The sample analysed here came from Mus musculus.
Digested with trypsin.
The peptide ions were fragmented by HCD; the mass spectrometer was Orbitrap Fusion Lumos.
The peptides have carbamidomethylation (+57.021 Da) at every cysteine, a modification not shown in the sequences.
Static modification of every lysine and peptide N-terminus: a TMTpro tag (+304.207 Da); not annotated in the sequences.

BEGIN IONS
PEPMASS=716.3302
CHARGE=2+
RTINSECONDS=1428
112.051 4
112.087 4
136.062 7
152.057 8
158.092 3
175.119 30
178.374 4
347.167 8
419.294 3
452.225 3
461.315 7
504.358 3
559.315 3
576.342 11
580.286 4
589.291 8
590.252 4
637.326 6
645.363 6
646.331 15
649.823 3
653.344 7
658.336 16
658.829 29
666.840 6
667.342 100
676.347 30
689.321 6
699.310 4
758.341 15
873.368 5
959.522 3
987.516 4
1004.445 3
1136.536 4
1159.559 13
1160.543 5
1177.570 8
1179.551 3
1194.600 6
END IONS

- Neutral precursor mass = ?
  (m/z − 1.00728) × 2 = 1430.646 Da.

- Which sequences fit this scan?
  RDS(+79.97)VGGEGDR (prob. 99%)

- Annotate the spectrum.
  175.119 y1 +R | 347.167 y3 +GD | 590.252 y6 +GGE | 689.321 y7 +V | 461.315 b1 +R | 576.342 b2 +D | 158.092 y1-NH3 | 758.341 y8-H3PO4 | 873.368 y9-H3PO4 | 559.315 b2-NH3 | 645.363 b3-H3PO4 | 987.516 b7-H3PO4 | 1159.559 b9-H3PO4 | 580.286 b9-H3PO4^2+ | 667.342 prec-H3PO4^2+ | 112.087 immonium R-NH3

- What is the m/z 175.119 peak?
  The peak at m/z 175.119 is the ion y1, which here means the last residue (R), charge 1+.